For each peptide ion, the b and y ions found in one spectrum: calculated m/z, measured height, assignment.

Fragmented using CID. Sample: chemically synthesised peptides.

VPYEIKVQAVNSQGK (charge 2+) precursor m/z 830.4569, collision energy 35
• 332.193 — 3 "y3";
• 360.192 — 4 "b3";
• 419.225 — 12 "y4";
• 489.234 — 29 "b4";
• 514.792 — 3 "b9^2+";
• 529.801 — 4 "y10^2+";
• 533.268 — 31 "y5";
• 586.343 — 8 "y11^2+";
• 602.318 — 31 "b5";
• 621.348 — 1 "b11^2+";
• 632.336 — 23 "y6";
• 650.865 — 16 "y12^2+";
• 664.864 — 2 "b12^2+";
• 703.373 — 47 "y7";
• 728.893 — 3 "b13^2+";
• 730.413 — 33 "b6";
• 732.396 — 22 "y13^2+";
• 757.404 — 6 "b14^2+";
• 780.923 — 100 "y14^2+";
• 930.500 — 93 "y9";
• 957.540 — 28 "b8";
• 1028.578 — 22 "b9";
• 1058.595 — 78 "y10";
• 1127.646 — 29 "b10";
• 1171.679 — 41 "y11";
• 1241.689 — 11 "b11";
• 1300.722 — 17 "y12";
• 1328.721 — 6 "b12";
• 1456.779 — 7 "b13";
• 1463.785 — 12 "y13";
• 1513.801 — 2 "b14"

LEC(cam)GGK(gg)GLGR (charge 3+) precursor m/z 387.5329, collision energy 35
• 173.116 — 1 "y3^2+";
• 175.119 — 3 "y1";
• 201.627 — 7 "y4^2+";
• 232.140 — 18 "y2";
• 243.134 — 32 "b2";
• 322.696 — 9 "y5^2+";
• 345.224 — 11 "y3";
• 351.206 — 9 "y6^2+";
• 379.717 — 15 "y7^2+";
• 402.246 — 66 "y4";
• 403.165 — 25 "b3";
• 408.687 — 2 "b7^2+";
• 460.186 — 100 "b4";
• 465.229 — 4 "b8^2+";
• 517.208 — 9 "b5";
• 524.254 — 24 "y9^2+";
• 701.405 — 1 "y6";
• 759.345 — 1 "b6"

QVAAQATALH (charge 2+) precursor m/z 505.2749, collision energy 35
• 156.077 — 37 "y1";
• 228.134 — 21 "b2";
• 256.645 — 3 "y5^2+";
• 269.161 — 10 "y2";
• 299.171 — 10 "b3";
• 320.674 — 16 "y6^2+";
• 340.198 — 48 "y3";
• 356.193 — 23 "y7^2+";
• 370.208 — 13 "b4";
• 391.711 — 55 "y8^2+";
• 441.246 — 71 "y4";
• 498.267 — 15 "b5";
• 512.283 — 100 "y5";
• 569.304 — 18 "b6";
• 640.341 — 84 "y6";
• 670.352 — 10 "b7";
• 711.378 — 31 "y7";
• 741.389 — 3 "b8";
• 782.416 — 89 "y8";
• 854.473 — 10 "b9";
• 881.484 — 3 "y9"

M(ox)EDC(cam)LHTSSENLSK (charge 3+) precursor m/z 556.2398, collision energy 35
• 234.145 — 3 "y2";
• 277.085 — 5 "b2";
• 392.112 — 3 "b3";
• 401.647 — 11 "b6^2+";
• 452.170 — 5 "b7^2+";
• 461.272 — 8 "y4";
• 501.746 — 27 "y9^2+";
• 590.314 — 5 "y5";
• 638.304 — 24 "y11^2+";
• 677.346 — 14 "y6";
• 695.817 — 100 "y12^2+";
• 760.338 — 27 "y13^2+";
• 764.378 — 14 "y7";
• 865.426 — 16 "y8"

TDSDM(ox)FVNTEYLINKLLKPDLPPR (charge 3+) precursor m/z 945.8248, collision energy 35
• 369.224 — 8 "y3";
• 411.745 — 3 "y7^2+";
• 419.141 — 3 "b4";
• 482.309 — 61 "y4";
• 524.829 — 1 "y9^2+";
• 566.176 — 5 "b5";
• 588.877 — 1 "y10^2+";
• 597.336 — 4 "y5";
• 645.898 — 4 "y11^2+";
• 694.388 — 37 "y6";
• 702.440 — 8 "y12^2+";
• 713.245 — 8 "b6";
• 758.982 — 3 "y13^2+";
• 812.313 — 11 "b7";
• 822.483 — 13 "y7";
• 840.514 — 18 "y14^2+";
• 894.411 — 6 "b15^2+";
• 905.035 — 16 "y15^2+";
• 926.356 — 15 "b8";
• 935.567 — 13 "y8";
• 955.559 — 9 "y16^2+";
• 1007.496 — 5 "b17^2+";
• 1012.581 — 100 "y17^2+";
• 1027.404 — 4 "b9";
• 1048.651 — 6 "y9";
• 1062.115 — 67 "y18^2+";
• 1071.543 — 8 "b18^2+";
• 1120.069 — 4 "b19^2+";
• 1135.649 — 51 "y19^2+";
• 1156.446 — 3 "b10";
• 1176.746 — 3 "y10";
• 1177.583 — 61 "b20^2+";
• 1209.167 — 5 "y20^2+";
• 1234.125 — 5 "b21^2+";
• 1266.680 — 10 "y21^2+";
• 1282.651 — 1 "b22^2+";
• 1290.789 — 3 "y11";
• 1310.196 — 16 "y22^2+";
• 1319.510 — 1 "b11";
• 1331.178 — 3 "b23^2+";
• 1367.710 — 3 "y23^2+";
• 1432.594 — 1 "b12"

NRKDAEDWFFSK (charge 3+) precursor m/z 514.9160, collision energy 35
• 147.113 — 1 "y1";
• 200.127 — 3 "b3^2+";
• 234.145 — 16 "y2";
• 257.640 — 5 "b4^2+";
• 264.644 — 6 "y4^2+";
• 271.151 — 1 "b2";
• 293.159 — 7 "b5^2+";
• 357.684 — 52 "y5^2+";
• 381.213 — 44 "y3";
• 399.246 — 8 "b3";
• 415.198 — 89 "y6^2+";
• 479.719 — 15 "y7^2+";
• 508.233 — 27 "b8^2+";
• 528.282 — 100 "y4";
• 572.751 — 12 "y9^2+";
• 581.767 — 25 "b9^2+";
• 585.310 — 21 "b5";
• 655.302 — 29 "b10^2+";
• 698.818 — 13 "b11^2+";
• 714.361 — 98 "y5";
• 829.388 — 83 "y6";
• 958.430 — 8 "y7";
• 1015.459 — 3 "b8";
• 1029.468 — 2 "y8"

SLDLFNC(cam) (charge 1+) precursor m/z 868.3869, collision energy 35
• 293.091 — 38 "y2";
• 316.150 — 19 "b3";
• 429.234 — 23 "b4";
• 440.160 — 82 "y3";
• 553.244 — 27 "y4";
• 576.303 — 100 "b5";
• 668.271 — 37 "y5";
• 690.346 — 90 "b6";
• 781.355 — 1 "y6"

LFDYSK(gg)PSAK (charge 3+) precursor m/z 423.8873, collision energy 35
• 147.113 — 2 "y1";
• 201.621 — 14 "y4^2+";
• 218.150 — 1 "y2";
• 261.160 — 18 "b2";
• 305.182 — 4 "y3";
• 322.690 — 9 "y5^2+";
• 366.206 — 16 "y6^2+";
• 376.187 — 17 "b3";
• 402.235 — 100 "y4";
• 434.714 — 6 "b6^2+";
• 447.738 — 26 "y7^2+";
• 505.251 — 60 "y8^2+";
• 526.756 — 1 "b8^2+";
• 539.250 — 8 "b4";
• 562.275 — 1 "b9^2+";
• 578.785 — 58 "y9^2+";
• 626.282 — 4 "b5";
• 644.373 — 6 "y5";
• 731.405 — 9 "y6";
• 868.420 — 3 "b6"

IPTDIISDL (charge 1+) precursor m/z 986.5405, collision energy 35
• 312.192 — 2 "b3";
• 427.219 — 49 "b4";
• 447.245 — 1 "y4";
• 540.303 — 87 "b5";
• 560.329 — 1 "y5";
• 653.387 — 61 "b6";
• 740.419 — 11 "b7";
• 855.446 — 100 "b8";
• 873.456 — 21 "y8"

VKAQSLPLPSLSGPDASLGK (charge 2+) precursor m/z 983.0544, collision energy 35
• 404.250 — 2 "y4";
• 427.266 — 1 "b4";
• 475.287 — 6 "y5";
• 564.798 — 1 "y12^2+";
• 611.364 — 2 "b12^2+";
• 627.382 — 19 "b6";
• 669.867 — 1 "y14^2+";
• 687.367 — 3 "y7";
• 688.401 — 1 "b14^2+";
• 724.435 — 1 "b7";
• 726.409 — 2 "y15^2+";
• 744.389 — 8 "y8";
• 745.914 — 2 "b15^2+";
• 824.949 — 2 "b17^2+";
• 831.421 — 10 "y9";
• 833.954 — 5 "y17^2+";
• 837.519 — 19 "b8";
• 869.473 — 3 "y18^2+";
• 933.520 — 1 "y19^2+";
• 934.572 — 1 "b9";
• 944.505 — 3 "y10";
• 1021.604 — 1 "b10";
• 1031.537 — 2 "y11";
• 1128.589 — 46 "y12";
• 1134.688 — 5 "b11";
• 1221.720 — 4 "b12";
• 1241.674 — 3 "y13";
• 1278.742 — 2 "b13";
• 1338.726 — 100 "y14";
• 1451.810 — 6 "y15";
• 1490.821 — 8 "b15";
• 1538.842 — 6 "y16";
• 1561.858 — 2 "b16";
• 1648.891 — 1 "b17";
• 1737.938 — 2 "y18";
• 1761.974 — 1 "b18"

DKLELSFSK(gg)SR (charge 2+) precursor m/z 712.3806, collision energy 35
• 244.129 — 6 "b2";
• 262.151 — 4 "y2";
• 300.174 — 2 "b5^2+";
• 357.213 — 8 "b3";
• 369.698 — 100 "y5^2+";
• 413.214 — 3 "y6^2+";
• 417.224 — 1 "b7^2+";
• 460.740 — 1 "b8^2+";
• 469.756 — 4 "y7^2+";
• 486.256 — 8 "b4";
• 504.289 — 10 "y3";
• 534.278 — 2 "y8^2+";
• 581.809 — 5 "b9^2+";
• 590.820 — 4 "y9^2+";
• 591.321 — 26 "y4";
• 599.340 — 19 "b5";
• 625.325 — 5 "b10^2+";
• 654.867 — 54 "y10^2+";
• 686.372 — 13 "b6";
• 738.389 — 20 "y5";
• 825.421 — 46 "y6";
• 833.440 — 6 "b7";
• 920.472 — 4 "b8";
• 938.505 — 28 "y7";
• 1067.548 — 28 "y8";
• 1162.610 — 6 "b9";
• 1180.632 — 15 "y9";
• 1249.642 — 2 "b10"

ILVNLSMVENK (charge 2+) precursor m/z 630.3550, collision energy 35
• 227.175 — 26 "b2";
• 261.156 — 11 "y2";
• 326.244 — 10 "b3";
• 390.198 — 17 "y3";
• 440.287 — 16 "b4";
• 489.267 — 33 "y4";
• 517.271 — 22 "y9^2+";
• 553.371 — 26 "b5";
• 573.813 — 7 "y10^2+";
• 620.307 — 53 "y5";
• 640.403 — 6 "b6";
• 707.339 — 84 "y6";
• 771.443 — 19 "b7";
• 820.423 — 24 "y7";
• 870.512 — 12 "b8";
• 934.466 — 72 "y8";
• 999.554 — 10 "b9";
• 1033.535 — 100 "y9";
• 1113.597 — 7 "b10";
• 1146.619 — 6 "y10"

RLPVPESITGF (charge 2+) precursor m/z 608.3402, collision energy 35
• 223.108 — 8 "y2";
• 270.192 — 4 "b2";
• 324.155 — 19 "y3";
• 437.239 — 8 "y4";
• 446.766 — 6 "b8^2+";
• 466.314 — 100 "b4";
• 497.290 — 41 "b9^2+";
• 524.271 — 4 "y5";
• 525.801 — 18 "b10^2+";
• 692.409 — 6 "b6";
• 750.367 — 84 "y7";
• 779.441 — 4 "b7";
• 892.525 — 43 "b8";
• 946.488 — 9 "y9";
• 993.573 — 20 "b9";
• 1050.594 — 9 "b10"

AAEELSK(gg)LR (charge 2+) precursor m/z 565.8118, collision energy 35
• 175.119 — 7 "y1";
• 272.124 — 6 "b3";
• 288.203 — 29 "y2";
• 365.732 — 3 "y5^2+";
• 401.167 — 16 "b4";
• 430.253 — 2 "y6^2+";
• 494.775 — 22 "y7^2+";
• 514.251 — 23 "b5";
• 530.341 — 43 "y3";
• 601.283 — 8 "b6";
• 617.373 — 100 "y4";
• 730.457 — 41 "y5";
• 843.421 — 16 "b7";
• 859.500 — 25 "y6";
• 956.505 — 15 "b8";
• 988.542 — 8 "y7"